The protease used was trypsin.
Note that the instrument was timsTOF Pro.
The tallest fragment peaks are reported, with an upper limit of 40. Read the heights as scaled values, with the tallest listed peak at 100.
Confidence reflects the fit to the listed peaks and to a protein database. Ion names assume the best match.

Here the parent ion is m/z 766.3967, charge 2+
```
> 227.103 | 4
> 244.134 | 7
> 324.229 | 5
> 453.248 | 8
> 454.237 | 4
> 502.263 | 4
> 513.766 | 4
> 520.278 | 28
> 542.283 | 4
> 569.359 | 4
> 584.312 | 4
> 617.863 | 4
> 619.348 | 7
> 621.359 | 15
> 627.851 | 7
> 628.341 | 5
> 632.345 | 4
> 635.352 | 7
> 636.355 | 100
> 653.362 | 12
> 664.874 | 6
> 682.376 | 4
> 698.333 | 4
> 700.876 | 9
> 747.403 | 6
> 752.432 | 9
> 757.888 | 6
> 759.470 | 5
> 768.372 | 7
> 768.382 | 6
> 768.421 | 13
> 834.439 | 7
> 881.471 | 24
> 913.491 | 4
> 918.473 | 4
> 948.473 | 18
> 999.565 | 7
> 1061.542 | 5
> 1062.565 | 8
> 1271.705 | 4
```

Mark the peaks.
520.278: y4
619.348: y5
747.403: y6
834.439: y7
948.473: y8
1271.705: y11
636.355: y11++
700.876: y12++
584.312: b5
502.263: y4-H2O
757.888: precursor-NH3++
227.103: int(EP)
324.229: int(PII)
653.362: int(PIINSQ)

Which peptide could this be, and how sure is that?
{"MEPIINSQVPEFK": 0.99}

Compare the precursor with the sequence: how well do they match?
Against the calculated m/z of 766.3949, the error is +2.4 ppm.

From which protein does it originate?
Alkyl hydroperoxide reductase C (ahpC, A0A5C6KXB7), residues 1 to 13.

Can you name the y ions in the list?
y4, y5, y6, y7, y8, y11 and y12.